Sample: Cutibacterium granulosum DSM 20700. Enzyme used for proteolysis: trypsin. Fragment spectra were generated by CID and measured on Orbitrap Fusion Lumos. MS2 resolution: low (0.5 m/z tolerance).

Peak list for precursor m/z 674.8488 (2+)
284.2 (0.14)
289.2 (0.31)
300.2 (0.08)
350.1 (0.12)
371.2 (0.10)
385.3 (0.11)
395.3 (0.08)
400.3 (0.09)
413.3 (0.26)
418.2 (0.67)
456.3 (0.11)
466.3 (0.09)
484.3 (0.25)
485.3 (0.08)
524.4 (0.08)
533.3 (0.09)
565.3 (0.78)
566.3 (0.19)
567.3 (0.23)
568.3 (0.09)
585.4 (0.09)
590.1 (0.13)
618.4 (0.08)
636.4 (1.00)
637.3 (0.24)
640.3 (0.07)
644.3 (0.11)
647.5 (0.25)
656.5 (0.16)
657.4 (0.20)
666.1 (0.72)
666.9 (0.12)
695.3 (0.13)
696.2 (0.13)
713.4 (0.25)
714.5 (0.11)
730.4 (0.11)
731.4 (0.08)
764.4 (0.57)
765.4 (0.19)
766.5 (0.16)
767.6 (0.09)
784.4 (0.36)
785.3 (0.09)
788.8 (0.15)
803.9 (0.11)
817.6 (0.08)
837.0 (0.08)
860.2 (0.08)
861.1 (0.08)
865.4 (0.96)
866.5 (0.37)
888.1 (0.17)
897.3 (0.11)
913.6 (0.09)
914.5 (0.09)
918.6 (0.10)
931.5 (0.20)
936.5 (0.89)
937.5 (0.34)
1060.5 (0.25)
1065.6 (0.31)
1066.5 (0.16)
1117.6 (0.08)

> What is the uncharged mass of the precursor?
1347.683 Da, the result of (m/z minus 1.00728) times 2.

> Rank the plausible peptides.
LGLEATQAFEGGR (prob. 0.99)

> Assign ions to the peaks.
y(3)+: 289.2
y(4)+: 418.2
y(5)+: 565.3
y(6)+: 636.4
y(7)+: 764.4
y(8)+: 865.4
y(9)+: 936.5
y(10)+: 1065.6
y(10)++: 533.3
y(11)++: 590.1
b(3)+: 284.2
b(4)+: 413.3
b(5)+: 484.3
b(6)+: 585.4
b(7)+: 713.4
b(8)+: 784.4
b(9)+: 931.5
b(10)+: 1060.5
b(11)+: 1117.6
y(4)-H2O+: 400.3
y(10)-H2O++: 524.4
b(4)-H2O+: 395.3
b(5)-H2O+: 466.3
b(6)-H2O+: 567.3
a(4)+: 385.3
a(5)+: 456.3
precursor-H2O++: 666.1
b(5)+ isotope: 485.3
y(5)+ isotope: 566.3
b(6)-H2O+ isotope: 568.3
y(6)+ isotope: 637.3
b(7)+ isotope: 714.5
y(7)+ isotope: 765.4
b(8)+ isotope: 785.3
y(8)+ isotope: 866.5
y(9)+ isotope: 937.5
y(10)+ isotope: 1066.5

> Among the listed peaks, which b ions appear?
b3, b4, b5, b6, b7, b8, b9, b10 and b11.